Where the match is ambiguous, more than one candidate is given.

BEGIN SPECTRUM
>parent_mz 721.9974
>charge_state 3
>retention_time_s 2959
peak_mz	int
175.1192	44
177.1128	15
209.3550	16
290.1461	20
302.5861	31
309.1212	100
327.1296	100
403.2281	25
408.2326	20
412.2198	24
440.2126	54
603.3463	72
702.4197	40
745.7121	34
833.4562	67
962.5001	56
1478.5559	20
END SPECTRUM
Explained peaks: b3-18 at 309.12 | b3 at 327.13 | y5 at 603.35 | y7 at 833.46 | y8 at 962.50 | b4 at 440.21 | y1 at 175.12 | y6 at 702.42 | y3 at 403.23 | a4 at 412.22 | y2 at 290.15
Best hit: [-17.0265]-QSQILEDC[+57.0215]NMEMVSLLDR
Posterior probability: 99%
Modified residues: cyclisation to pyroglutamate on the N-terminus and carbamidomethylation on C8; Chemical formula: C88H146N24O33S3; Calculated mass: 2162.9646 Da; Cleavages seen: 9 of 17; Source protein: Rhoptry kinase family protein ROP39 (BN1205_072800, V4Z9F7); Species: Toxoplasma gondii; Residues whose order the peaks leave open: Q1-Q3, L5-M10, S14-L15

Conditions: Sample origin: Toxoplasma gondii RH. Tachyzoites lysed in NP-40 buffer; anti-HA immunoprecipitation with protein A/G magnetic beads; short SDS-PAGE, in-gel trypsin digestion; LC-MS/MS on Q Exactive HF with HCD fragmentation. Experimental condition: strain: RH TIR1; material: tachyzoites grown in human foreskin fibroblasts; genotype: VMP1 auxin-inducible degron, HA-tagged; treatment: no auxin (IAA); time: 48 h post-infection; extract: anti-HA immunoprecipitate. The digesting enzyme was trypsin. The spectra come from Q Exactive HF, and fragmentation was by HCD.